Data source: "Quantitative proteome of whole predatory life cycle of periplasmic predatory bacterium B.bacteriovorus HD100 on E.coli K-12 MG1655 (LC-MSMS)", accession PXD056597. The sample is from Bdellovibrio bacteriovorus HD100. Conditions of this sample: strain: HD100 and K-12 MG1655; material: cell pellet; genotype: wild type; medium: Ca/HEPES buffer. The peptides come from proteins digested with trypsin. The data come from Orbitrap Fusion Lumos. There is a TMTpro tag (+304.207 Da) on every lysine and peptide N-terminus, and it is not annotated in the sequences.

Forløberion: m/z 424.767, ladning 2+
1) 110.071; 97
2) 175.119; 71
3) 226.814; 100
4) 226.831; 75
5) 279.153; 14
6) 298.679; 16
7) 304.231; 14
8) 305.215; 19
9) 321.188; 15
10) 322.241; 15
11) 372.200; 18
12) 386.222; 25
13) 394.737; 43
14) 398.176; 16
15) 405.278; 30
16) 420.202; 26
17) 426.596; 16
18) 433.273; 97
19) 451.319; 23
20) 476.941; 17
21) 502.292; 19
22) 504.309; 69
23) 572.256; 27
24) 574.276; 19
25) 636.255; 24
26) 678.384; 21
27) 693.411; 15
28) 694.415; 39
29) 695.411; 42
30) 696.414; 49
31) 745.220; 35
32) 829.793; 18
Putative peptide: no reliable match